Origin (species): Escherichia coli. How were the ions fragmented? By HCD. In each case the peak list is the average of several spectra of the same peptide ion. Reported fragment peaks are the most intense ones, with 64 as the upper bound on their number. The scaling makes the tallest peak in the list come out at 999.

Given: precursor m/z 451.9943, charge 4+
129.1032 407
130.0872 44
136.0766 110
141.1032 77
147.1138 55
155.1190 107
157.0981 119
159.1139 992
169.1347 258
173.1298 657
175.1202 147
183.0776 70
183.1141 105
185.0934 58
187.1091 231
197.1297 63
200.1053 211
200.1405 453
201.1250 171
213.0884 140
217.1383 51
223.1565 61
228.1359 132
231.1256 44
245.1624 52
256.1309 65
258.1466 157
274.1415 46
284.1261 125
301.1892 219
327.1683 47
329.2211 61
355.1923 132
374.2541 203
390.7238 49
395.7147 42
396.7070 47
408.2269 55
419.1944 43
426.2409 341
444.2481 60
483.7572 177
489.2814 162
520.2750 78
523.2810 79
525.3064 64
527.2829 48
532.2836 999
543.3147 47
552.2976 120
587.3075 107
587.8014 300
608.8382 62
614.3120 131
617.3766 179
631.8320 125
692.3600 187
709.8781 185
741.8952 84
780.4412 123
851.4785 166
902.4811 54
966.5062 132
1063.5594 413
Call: SVSLGVAQPDAYKDKAR
Assignment confidence: very strong, 99%
Mods: none
Theoretical neutral mass: 1803.9479 Da
Cleavages seen: 13 of 16
Protein match: Uncharacterized protein YggE (yggE, P0ADS6)
Residues: 142-158
Protein's organism: Escherichia coli
Fragment matches: internal-GV-CO (129.1032), Imm-Y (136.0766), internal-GV (157.0981), a2+ (159.1139), internal-SL-CO (173.1298), y1+ (175.1202), internal-SL-H2O (183.1141), internal-PD-CO (185.0934), b2+ (187.1091), internal-AQ (200.1053), internal-KA (200.1405), internal-SL (201.1250), internal-PD (213.0884), internal-GVA (228.1359), b3-H2O+ (256.1309), internal-SLG (258.1466), b3+ (274.1415), internal-PDA (284.1261), y9+++ (355.1923), y3+ (374.2541), y6++ (390.7238), y7++ (426.2409), b5+ (444.2481), y8++ (483.7572), y4+ (489.2814), y9-H2O++ (523.2810), b6-H2O+ (525.3064), y9++ (532.2836), b6+ (543.3147), y10-H2O++ (587.3075), y10-NH3++ (587.8014), y5+ (617.3766), y11++ (631.8320), y13++ (709.8781), y6+ (780.4412), y7+ (851.4785), y8+ (966.5062), y9+ (1063.5594)